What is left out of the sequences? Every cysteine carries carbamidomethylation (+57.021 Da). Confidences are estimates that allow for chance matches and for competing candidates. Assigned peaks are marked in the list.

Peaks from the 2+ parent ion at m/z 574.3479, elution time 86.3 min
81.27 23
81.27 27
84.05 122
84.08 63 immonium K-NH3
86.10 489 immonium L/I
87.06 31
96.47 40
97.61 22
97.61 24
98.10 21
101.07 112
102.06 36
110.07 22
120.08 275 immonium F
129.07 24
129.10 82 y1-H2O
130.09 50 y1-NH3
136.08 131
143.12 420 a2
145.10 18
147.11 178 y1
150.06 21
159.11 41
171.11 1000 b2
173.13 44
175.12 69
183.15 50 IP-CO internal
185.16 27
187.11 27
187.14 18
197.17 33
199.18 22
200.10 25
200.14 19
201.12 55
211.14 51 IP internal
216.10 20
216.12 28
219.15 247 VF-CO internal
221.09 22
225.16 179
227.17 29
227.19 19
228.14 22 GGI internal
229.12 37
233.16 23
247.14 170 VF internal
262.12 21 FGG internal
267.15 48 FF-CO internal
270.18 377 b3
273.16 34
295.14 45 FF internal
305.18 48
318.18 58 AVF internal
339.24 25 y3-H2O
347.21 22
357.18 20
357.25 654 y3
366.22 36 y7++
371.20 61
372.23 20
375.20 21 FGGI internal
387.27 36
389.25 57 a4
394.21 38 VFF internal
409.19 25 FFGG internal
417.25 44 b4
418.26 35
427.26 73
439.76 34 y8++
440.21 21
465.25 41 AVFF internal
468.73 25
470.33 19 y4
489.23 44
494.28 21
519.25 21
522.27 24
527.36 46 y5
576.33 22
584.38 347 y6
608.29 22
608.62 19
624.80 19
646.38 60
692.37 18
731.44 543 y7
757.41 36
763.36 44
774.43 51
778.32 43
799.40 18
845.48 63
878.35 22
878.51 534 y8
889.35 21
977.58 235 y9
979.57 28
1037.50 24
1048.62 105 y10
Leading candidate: VAVFFGGIPIK
Estimated confidence: high
Theoretical neutral mass: 1146.6801 Da
Matched intensity: 73%
Bond coverage: 9 of 10
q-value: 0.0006
Taxon: Pristionchus pacificus
Measured neutral mass: 1146.681 Da

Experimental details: The study covers Caenorhabditis briggsae and Pristionchus pacificus. Proteins were cut into peptides with trypsin. The spectra come from Q Exactive Plus, and fragmentation was by HCD.